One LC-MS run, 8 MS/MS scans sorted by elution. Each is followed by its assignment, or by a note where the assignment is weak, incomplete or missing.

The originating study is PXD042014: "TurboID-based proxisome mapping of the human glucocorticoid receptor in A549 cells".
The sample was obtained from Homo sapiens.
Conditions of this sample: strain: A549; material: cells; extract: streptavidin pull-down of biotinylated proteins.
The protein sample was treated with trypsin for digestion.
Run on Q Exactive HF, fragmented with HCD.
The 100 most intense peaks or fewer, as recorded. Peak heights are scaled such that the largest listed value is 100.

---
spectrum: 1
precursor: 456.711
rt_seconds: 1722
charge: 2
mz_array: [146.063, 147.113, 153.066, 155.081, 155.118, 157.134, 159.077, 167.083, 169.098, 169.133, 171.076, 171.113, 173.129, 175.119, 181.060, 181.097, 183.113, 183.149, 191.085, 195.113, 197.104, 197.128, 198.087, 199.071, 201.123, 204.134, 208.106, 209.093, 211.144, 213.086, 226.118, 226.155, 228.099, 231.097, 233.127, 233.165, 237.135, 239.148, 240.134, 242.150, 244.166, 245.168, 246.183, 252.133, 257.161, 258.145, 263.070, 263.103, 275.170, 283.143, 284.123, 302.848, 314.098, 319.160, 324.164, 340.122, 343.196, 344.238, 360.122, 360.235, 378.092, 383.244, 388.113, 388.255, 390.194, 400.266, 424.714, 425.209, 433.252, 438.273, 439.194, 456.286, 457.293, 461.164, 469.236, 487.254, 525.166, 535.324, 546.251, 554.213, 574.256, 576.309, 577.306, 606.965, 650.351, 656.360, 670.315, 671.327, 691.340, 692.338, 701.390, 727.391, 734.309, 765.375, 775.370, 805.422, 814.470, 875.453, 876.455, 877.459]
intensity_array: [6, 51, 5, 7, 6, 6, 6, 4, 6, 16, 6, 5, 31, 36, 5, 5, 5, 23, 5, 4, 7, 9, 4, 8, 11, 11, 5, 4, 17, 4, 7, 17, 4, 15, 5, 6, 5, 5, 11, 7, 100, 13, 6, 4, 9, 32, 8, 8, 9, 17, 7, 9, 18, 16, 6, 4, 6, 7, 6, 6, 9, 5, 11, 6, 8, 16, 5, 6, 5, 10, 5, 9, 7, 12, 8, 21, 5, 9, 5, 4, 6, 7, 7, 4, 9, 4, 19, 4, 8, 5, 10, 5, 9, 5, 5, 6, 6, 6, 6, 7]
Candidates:
#1 M(+15.99)DDFQLK: 75%
#2 M(+15.99)DDFLQK: 15%
The peaks leave doubt about the order of one residue pair.
Explained peaks (first sequence): [(147.11, "y1"), (199.07, "b2-CH4SO"), (263.07, "b2"), (314.10, "b3-CH4SO"), (378.09, "b3"), (388.26, "y3"), (424.71, "parent-CH4SO 2+"), (461.16, "b4-CH4SO"), (525.17, "b4"), (535.32, "y4"), (650.35, "y5"), (765.38, "y6")]

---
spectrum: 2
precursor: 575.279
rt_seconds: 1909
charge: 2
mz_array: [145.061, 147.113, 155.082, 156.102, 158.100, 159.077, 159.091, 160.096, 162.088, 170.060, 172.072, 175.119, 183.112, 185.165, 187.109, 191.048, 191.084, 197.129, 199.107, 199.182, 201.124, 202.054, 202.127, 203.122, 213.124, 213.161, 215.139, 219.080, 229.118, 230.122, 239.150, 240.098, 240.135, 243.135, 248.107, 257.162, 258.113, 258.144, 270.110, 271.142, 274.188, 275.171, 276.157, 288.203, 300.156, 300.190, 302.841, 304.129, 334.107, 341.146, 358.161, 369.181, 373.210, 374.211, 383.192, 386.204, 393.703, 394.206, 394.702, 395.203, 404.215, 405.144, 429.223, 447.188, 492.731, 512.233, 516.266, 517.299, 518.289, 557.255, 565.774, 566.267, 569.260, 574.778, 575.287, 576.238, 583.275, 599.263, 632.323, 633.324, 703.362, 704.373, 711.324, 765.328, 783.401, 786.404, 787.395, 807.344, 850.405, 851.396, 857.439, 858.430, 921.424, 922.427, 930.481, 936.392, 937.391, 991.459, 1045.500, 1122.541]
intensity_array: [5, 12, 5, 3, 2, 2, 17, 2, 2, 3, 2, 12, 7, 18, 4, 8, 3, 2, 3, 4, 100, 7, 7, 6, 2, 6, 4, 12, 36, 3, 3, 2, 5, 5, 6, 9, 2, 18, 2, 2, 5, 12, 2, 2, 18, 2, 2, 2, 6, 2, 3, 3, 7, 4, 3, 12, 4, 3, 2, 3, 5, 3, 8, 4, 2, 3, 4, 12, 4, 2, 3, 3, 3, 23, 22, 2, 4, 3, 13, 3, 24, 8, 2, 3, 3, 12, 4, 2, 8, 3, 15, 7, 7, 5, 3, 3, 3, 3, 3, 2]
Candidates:
#1 DLAM(+15.99)ADLEQK: 99%
Explained peaks: [(147.11, "y1"), (191.08, "int. AM(+15.99)-CO"), (201.12, "a2"), (202.13, "a2 13C"), (215.14, "int. LE-CO"), (219.08, "int. AM(+15.99)"), (229.12, "b2"), (230.12, "b2 13C"), (243.14, "int. LE"), (257.16, "y2-H2O"), (258.14, "y2-NH3"), (275.17, "y2"), (300.16, "b3"), (334.11, "int. M(+15.99)AD"), (358.16, "int. DLE"), (383.19, "b4-CH4SO"), (386.20, "y3-H2O"), (404.22, "y3"), (405.14, "int. AM(+15.99)AD"), (447.19, "b4"), (517.30, "y4"), (566.27, "parent-H2O 2+"), (569.26, "b6-CH4SO"), (632.32, "y5"), (633.32, "y5 13C"), (703.36, "y6"), (786.40, "y7-CH4SO"), (850.41, "y7"), (857.44, "y8-CH4SO"), (921.42, "y8"), (922.43, "y8 13C")]

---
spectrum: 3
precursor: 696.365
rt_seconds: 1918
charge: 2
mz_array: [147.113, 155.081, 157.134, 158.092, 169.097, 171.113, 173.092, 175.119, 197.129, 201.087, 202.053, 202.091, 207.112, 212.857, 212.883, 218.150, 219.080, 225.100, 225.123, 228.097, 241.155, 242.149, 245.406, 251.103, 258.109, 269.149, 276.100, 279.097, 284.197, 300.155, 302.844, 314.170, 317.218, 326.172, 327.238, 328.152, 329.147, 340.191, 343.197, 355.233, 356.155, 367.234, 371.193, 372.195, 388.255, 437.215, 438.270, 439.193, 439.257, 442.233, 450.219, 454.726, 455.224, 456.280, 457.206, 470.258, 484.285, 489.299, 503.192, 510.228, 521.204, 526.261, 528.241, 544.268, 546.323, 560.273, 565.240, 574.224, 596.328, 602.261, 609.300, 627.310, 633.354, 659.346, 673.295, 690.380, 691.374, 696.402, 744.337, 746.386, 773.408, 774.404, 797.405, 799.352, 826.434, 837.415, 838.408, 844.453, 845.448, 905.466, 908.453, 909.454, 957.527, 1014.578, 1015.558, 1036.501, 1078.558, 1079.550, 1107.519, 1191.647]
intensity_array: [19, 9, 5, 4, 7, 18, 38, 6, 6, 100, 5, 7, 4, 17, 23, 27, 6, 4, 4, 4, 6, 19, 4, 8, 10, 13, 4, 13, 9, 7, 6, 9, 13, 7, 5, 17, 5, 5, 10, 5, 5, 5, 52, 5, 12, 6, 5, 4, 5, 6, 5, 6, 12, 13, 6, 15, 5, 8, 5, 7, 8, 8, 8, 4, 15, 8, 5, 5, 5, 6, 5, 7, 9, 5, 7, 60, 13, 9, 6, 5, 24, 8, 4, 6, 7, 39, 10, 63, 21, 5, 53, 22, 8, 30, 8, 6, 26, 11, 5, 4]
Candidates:
#1 AEIGIAM(+15.99)GSGTAVAK: 99%
Explained peaks: [(147.11, "y1"), (171.11, "int. IG"), (173.09, "a2"), (201.09, "b2"), (202.09, "b2 13C"), (218.15, "y2"), (219.08, "int. AM(+15.99)"), (242.15, "int. GIA"), (276.10, "int. AM(+15.99)G"), (284.20, "int. IGI"), (300.16, "int. EIG"), (314.17, "b3"), (317.22, "y3"), (343.20, "a4"), (355.23, "int. IGIA"), (371.19, "b4"), (372.20, "b4 13C"), (388.26, "y4"), (454.73, "y10 2+"), (456.28, "a5"), (484.29, "b5"), (489.30, "y5"), (546.32, "y6"), (596.33, "y13 2+"), (633.35, "y7"), (690.38, "y8"), (837.42, "y9"), (844.45, "y10-CH4SO"), (908.45, "y10"), (909.45, "y10 13C"), (1078.56, "y12"), (1191.65, "y13")]

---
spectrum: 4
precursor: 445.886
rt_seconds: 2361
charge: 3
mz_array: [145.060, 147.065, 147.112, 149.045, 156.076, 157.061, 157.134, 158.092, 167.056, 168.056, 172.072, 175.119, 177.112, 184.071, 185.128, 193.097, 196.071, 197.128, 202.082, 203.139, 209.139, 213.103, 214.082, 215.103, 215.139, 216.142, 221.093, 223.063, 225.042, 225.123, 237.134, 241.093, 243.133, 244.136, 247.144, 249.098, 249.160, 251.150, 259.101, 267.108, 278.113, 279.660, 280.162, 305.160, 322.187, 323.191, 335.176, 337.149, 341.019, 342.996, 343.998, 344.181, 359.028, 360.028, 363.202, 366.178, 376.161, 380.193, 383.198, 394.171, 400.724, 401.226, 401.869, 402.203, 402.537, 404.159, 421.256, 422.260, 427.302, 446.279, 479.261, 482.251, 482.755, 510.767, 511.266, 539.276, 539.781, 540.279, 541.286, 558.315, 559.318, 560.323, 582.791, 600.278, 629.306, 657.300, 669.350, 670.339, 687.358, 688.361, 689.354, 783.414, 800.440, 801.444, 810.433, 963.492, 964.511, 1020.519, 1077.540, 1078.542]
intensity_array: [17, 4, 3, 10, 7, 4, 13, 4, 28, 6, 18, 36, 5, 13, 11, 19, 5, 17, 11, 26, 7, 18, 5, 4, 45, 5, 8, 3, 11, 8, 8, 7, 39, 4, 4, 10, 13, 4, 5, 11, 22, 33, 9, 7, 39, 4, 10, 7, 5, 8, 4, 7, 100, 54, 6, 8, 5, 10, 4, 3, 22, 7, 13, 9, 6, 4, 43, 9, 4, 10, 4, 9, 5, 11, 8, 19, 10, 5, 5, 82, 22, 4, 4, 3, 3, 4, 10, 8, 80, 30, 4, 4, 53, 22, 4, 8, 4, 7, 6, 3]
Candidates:
#1 GGGSGGYLEHVFR: 99%
Explained peaks: [(145.06, "int. GS"), (158.09, "y1-NH3"), (172.07, "b3"), (175.12, "y1"), (184.07, "int. GGS-H2O"), (193.10, "int. GY-CO"), (202.08, "int. GGS"), (209.14, "int. HV-CO"), (215.14, "int. LE-CO"), (216.14, "int. LE-CO 13C"), (221.09, "int. GY"), (225.12, "int. LE-H2O"), (237.13, "int. HV"), (241.09, "b4-H2O"), (243.13, "int. LE"), (244.14, "int. LE 13C"), (247.14, "int. VF"), (249.10, "int. EH-H2O"), (259.10, "b4"), (267.11, "int. EH"), (278.11, "int. GGY"), (279.66, "y4 2+"), (280.16, "y4 2+ 13C"), (305.16, "y2-NH3"), (322.19, "y2"), (323.19, "y2 13C"), (335.18, "y5-H2O 2+"), (344.18, "y5 2+"), (366.18, "int. EHV"), (380.19, "int. LEH"), (400.72, "y6 2+"), (401.23, "y6 2+ 13C"), (421.26, "y3"), (422.26, "y3 13C"), (479.26, "int. LEHV"), (482.25, "y7 2+"), (482.76, "y7 2+ 13C"), (510.77, "y8 2+"), (511.27, "y8 2+ 13C"), (539.28, "y9 2+"), (539.78, "y9 2+ 13C"), (540.28, "y9 2+ 13C2"), (558.32, "y4"), (559.32, "y4 13C"), (560.32, "y4 13C2"), (582.79, "y10 2+"), (669.35, "y5-H2O"), (670.34, "y5-NH3"), (687.36, "y5"), (688.36, "y5 13C"), (783.41, "y6-NH3"), (800.44, "y6"), (801.44, "y6 13C"), (963.49, "y7"), (1020.52, "y8"), (1077.54, "y9"), (1078.54, "y9 13C")]

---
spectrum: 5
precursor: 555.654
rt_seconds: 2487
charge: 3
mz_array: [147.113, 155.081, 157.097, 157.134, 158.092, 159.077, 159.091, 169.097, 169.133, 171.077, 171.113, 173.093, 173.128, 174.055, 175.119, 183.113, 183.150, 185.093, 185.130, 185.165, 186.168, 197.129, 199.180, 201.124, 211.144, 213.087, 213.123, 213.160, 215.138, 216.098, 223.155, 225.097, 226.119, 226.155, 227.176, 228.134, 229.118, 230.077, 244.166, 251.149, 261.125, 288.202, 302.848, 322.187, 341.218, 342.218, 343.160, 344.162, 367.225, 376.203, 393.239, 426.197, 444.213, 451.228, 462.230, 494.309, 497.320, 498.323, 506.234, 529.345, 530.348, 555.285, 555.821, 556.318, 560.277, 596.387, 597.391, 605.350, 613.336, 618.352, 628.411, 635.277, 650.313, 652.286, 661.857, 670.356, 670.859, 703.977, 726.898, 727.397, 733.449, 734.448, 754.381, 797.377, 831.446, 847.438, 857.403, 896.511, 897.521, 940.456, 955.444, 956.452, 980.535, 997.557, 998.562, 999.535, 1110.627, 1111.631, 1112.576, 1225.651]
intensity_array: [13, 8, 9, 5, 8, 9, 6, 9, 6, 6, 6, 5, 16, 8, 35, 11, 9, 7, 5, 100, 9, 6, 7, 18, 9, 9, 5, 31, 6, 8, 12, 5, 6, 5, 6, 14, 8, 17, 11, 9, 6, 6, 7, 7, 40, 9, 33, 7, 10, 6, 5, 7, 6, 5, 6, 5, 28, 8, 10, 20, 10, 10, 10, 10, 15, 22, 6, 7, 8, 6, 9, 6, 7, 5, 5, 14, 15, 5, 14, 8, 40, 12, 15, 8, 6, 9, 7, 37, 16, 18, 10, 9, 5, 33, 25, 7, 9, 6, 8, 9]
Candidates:
#1 LVINDLTYHVRPPK: 99%
Explained peaks: [(147.11, "y1"), (171.11, "y3 2+"), (185.17, "a2"), (186.17, "a2 13C"), (213.16, "b2"), (226.16, "y2-H2O"), (244.17, "y2"), (341.22, "y3"), (342.22, "y3 13C"), (343.16, "int. IND"), (344.16, "int. IND 13C"), (367.23, "y6 2+"), (497.32, "y4"), (498.32, "y4 13C"), (596.39, "y5"), (597.39, "y5 13C"), (613.34, "y10 2+"), (661.86, "y11-NH3 2+"), (670.36, "y11 2+"), (670.86, "y11 2+ 13C"), (726.90, "y12 2+"), (727.40, "y12 2+ 13C"), (733.45, "y6"), (734.45, "y6 13C"), (896.51, "y7"), (897.52, "y7 13C"), (980.54, "y8-NH3"), (997.56, "y8"), (998.56, "y8 13C"), (1110.63, "y9"), (1111.63, "y9 13C"), (1225.65, "y10")]

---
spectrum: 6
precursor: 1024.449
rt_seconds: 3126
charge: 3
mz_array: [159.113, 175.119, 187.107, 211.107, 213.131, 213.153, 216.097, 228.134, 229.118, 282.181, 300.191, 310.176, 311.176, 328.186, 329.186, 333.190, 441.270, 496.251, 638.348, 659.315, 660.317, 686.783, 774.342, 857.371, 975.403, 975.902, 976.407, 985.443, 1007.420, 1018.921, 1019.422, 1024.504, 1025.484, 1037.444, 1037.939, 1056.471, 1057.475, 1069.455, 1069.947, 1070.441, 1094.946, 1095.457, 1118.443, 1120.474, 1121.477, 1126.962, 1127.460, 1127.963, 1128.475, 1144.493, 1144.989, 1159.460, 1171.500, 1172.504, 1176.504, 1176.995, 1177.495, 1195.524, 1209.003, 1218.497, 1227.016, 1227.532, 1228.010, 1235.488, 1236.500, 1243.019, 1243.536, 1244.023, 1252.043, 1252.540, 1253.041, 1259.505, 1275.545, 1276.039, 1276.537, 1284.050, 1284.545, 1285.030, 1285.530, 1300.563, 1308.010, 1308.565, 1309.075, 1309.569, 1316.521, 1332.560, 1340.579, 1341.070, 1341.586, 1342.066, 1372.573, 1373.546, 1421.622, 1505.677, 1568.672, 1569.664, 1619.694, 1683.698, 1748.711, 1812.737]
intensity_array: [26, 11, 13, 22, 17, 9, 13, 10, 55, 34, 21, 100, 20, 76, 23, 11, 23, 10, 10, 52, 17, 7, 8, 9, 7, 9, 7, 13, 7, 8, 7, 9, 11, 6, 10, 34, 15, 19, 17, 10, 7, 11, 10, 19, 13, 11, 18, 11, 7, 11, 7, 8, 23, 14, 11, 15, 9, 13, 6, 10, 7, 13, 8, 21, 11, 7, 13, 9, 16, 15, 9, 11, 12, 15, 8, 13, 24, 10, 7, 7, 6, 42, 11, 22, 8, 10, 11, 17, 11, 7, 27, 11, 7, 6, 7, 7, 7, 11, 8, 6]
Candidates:
#1 (+42.01)-VSVINTVDTSHEDM(+15.99)IHDAQM(+15.99)DYYGTR: 99%
Explained peaks: [(159.11, "int. SV-CO"), (175.12, "y1"), (187.11, "int. SV"), (211.11, "b2-H2O"), (216.10, "int. NT"), (228.13, "int. IN"), (229.12, "b2"), (300.19, "a3"), (310.18, "b3-H2O"), (311.18, "b3-H2O 13C"), (328.19, "b3"), (329.19, "b3 13C"), (333.19, "y3"), (441.27, "b4"), (496.25, "y4"), (638.35, "b6-H2O"), (659.32, "y5"), (660.32, "y5 13C"), (686.78, "y11 2+"), (774.34, "y6"), (975.40, "y16-CH4SO 2+"), (975.90, "y16-CH4SO 2+ 13C"), (976.41, "y16-CH4SO 2+ 13C2"), (985.44, "y8-CH4SO"), (1007.42, "y16 2+"), (1056.47, "y9-CH4SO"), (1057.48, "y9-CH4SO 13C"), (1120.47, "y9"), (1121.48, "y9 13C"), (1171.50, "y10-CH4SO"), (1172.50, "y10-CH4SO 13C"), (1235.49, "y10"), (1236.50, "y10 13C"), (1308.57, "y11-CH4SO"), (1309.57, "y11-CH4SO 13C"), (1372.57, "y11"), (1568.67, "b14-H2O"), (1569.66, "b14-H2O 13C"), (1683.70, "y14-CH4SO")]

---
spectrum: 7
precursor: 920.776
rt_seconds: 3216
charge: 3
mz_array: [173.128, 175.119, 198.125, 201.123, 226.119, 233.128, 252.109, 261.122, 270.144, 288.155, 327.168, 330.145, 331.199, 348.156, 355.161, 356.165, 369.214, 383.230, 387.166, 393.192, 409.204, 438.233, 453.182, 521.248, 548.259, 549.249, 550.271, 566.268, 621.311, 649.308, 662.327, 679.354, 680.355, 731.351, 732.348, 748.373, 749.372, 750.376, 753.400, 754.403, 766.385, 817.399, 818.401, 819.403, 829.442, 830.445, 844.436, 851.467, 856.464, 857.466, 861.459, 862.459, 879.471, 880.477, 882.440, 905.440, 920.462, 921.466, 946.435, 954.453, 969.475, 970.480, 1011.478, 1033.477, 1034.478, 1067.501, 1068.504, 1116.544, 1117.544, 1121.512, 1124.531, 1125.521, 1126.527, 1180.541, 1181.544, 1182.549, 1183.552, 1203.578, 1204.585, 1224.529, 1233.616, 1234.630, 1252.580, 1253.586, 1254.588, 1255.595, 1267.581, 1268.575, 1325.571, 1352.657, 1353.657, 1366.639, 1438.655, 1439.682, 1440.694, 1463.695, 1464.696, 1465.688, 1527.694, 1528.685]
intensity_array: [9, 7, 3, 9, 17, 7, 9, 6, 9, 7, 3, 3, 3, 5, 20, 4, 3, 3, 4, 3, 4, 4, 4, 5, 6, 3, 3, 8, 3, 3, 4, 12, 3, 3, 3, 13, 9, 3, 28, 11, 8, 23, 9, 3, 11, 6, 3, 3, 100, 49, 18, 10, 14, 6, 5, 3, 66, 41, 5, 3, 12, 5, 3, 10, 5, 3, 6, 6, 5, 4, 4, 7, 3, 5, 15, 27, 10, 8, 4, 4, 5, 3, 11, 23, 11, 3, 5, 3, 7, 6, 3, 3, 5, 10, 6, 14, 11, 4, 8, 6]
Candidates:
#1 NHNSLLSLPQEPYSFSEPAQQAM(+15.99)R: 99%
Explained peaks: [(175.12, "y1"), (252.11, "b2"), (330.15, "int. PYS-H2O"), (348.16, "int. PYS"), (355.16, "int. PQE"), (356.17, "int. PQE 13C"), (393.19, "y3"), (409.20, "y7 2+"), (453.18, "b4"), (521.25, "y4"), (548.26, "b5-H2O"), (549.25, "b5-NH3"), (566.27, "b5"), (649.31, "y5"), (662.33, "b6-NH3"), (679.35, "b6"), (680.36, "b6 13C"), (748.37, "b7-H2O"), (753.40, "y7-CH4SO"), (754.40, "y7-CH4SO 13C"), (766.39, "b7"), (817.40, "y7"), (818.40, "y7 13C"), (819.40, "y7 13C2"), (861.46, "b8-H2O"), (862.46, "b8-H2O 13C"), (879.47, "b8"), (880.48, "b8 13C"), (882.44, "y8-CH4SO"), (946.44, "y8"), (969.48, "y9-CH4SO"), (970.48, "y9-CH4SO 13C"), (1033.48, "y9"), (1034.48, "y9 13C"), (1116.54, "y10-CH4SO"), (1117.54, "y10-CH4SO 13C"), (1180.54, "y10"), (1203.58, "y11-CH4SO"), (1204.59, "y11-CH4SO 13C"), (1233.62, "b11"), (1234.63, "b11 13C"), (1267.58, "y11"), (1268.58, "y11 13C"), (1366.64, "y12-CH4SO"), (1463.70, "y13-CH4SO"), (1464.70, "y13-CH4SO 13C"), (1465.69, "y13-CH4SO 13C2"), (1527.69, "y13"), (1528.69, "y13 13C")]
Another precursor seems to contribute: SISISVAGGGGGFGAAGGFGGR (2+, m/z 919.96): b2 201.12, b3 288.16, y6 550.27, y7 621.31, y9 749.37, b10 829.44, y13 1067.50, y14 1124.53, y15 1181.54, y16 1252.58

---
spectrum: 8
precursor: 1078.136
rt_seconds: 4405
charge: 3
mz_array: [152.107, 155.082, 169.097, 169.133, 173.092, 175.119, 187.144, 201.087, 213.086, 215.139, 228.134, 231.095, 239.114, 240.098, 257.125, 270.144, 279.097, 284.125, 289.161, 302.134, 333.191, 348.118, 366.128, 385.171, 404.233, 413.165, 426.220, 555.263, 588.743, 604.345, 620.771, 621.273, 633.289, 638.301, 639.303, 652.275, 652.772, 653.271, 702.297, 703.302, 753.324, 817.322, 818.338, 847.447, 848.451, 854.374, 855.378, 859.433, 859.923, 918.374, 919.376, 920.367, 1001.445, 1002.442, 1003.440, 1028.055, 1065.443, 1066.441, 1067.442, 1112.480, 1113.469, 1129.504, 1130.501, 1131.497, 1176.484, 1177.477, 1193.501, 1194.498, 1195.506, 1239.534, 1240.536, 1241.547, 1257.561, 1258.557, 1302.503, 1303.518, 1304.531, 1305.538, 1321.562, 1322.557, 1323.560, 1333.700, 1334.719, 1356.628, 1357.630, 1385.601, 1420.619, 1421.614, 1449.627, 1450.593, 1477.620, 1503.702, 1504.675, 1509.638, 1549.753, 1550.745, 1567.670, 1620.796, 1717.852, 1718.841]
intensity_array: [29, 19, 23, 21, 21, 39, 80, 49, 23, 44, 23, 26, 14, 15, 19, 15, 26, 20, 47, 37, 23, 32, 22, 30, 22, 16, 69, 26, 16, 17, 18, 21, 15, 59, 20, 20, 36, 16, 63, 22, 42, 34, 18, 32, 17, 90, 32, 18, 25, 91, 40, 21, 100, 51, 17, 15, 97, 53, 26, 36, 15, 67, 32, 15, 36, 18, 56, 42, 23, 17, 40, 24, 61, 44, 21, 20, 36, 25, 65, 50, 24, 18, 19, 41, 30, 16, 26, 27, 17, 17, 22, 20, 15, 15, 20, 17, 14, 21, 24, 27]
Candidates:
#1 LTPGCEAEAETEAICFFVQQFTDM(+15.99)EHNR: 99%
Explained peaks: [(155.08, "int. PG"), (173.09, "int. EA-CO"), (175.12, "y1"), (187.14, "a2"), (201.09, "int. EA"), (213.09, "int. ET-H2O"), (215.14, "b2"), (228.13, "int. VQ"), (231.10, "int. ET"), (257.13, "int. QQ"), (284.13, "int. AET-H2O"), (289.16, "y2"), (302.13, "int. AET"), (426.22, "y3"), (555.26, "y4"), (588.74, "y9-NH3 2+"), (638.30, "y5-CH4SO"), (639.30, "y5-CH4SO 13C"), (652.28, "y10-H2O 2+"), (652.77, "y10-NH3 2+"), (653.27, "y10-NH3 2+ 13C"), (702.30, "y5"), (703.30, "y5 13C"), (753.32, "y6-CH4SO"), (817.32, "y6"), (854.37, "b9-H2O"), (855.38, "b9-H2O 13C"), (918.37, "y7"), (919.38, "y7 13C"), (1001.45, "y16 2+"), (1065.44, "y8"), (1066.44, "y8 13C"), (1067.44, "y8 13C2"), (1129.50, "y9-CH4SO"), (1130.50, "y9-CH4SO 13C"), (1131.50, "y9-CH4SO 13C2"), (1176.48, "y9-NH3"), (1177.48, "y9-NH3 13C"), (1193.50, "y9"), (1194.50, "y9 13C"), (1195.51, "y9 13C2"), (1257.56, "y10-CH4SO"), (1258.56, "y10-CH4SO 13C"), (1304.53, "y10-NH3"), (1305.54, "y10-NH3 13C"), (1321.56, "y10"), (1322.56, "y10 13C"), (1323.56, "y10 13C2"), (1356.63, "y11-CH4SO"), (1357.63, "y11-CH4SO 13C"), (1420.62, "y11"), (1421.61, "y11 13C"), (1503.70, "y12-CH4SO")]
Another precursor seems to contribute: YDSAPATDGSGTALGWTVAWK (2+, m/z 1077.51): b2 279.10, y2 333.19, b3 366.13, y5 604.35, y7 847.45, y15 1549.75, y16 1620.80, y17 1717.85